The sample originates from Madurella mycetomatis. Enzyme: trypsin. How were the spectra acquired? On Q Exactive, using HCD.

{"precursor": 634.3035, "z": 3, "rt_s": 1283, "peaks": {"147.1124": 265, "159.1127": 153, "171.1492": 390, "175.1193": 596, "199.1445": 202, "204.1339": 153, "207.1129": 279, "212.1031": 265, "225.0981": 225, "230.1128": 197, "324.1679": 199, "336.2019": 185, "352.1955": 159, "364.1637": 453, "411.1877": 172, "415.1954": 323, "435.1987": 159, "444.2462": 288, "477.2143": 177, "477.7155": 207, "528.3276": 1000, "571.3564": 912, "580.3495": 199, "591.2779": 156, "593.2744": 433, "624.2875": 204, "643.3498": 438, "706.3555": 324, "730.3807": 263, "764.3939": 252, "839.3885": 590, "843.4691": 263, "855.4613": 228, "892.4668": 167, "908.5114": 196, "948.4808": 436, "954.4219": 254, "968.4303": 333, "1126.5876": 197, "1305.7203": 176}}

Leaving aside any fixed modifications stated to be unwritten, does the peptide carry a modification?
Yes, the peptide has carbamidomethylation on C16.

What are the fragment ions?
y1 147.1124
y2 204.1339
y3 364.1637
y4 435.1987
y6 593.2744
y7 706.3555
y9 948.4808
b3 324.1679
b5 624.2875
b9++ 477.2143
b8-H2O++ 411.1877
a2 159.1127
internal GTA-H2O 212.1031
internal GTA 230.1128
b9++ isotope 477.7155

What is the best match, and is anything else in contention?
SVHHYGGTNIELGTAC[Carbamidomethyl]GK
Confidence: almost certain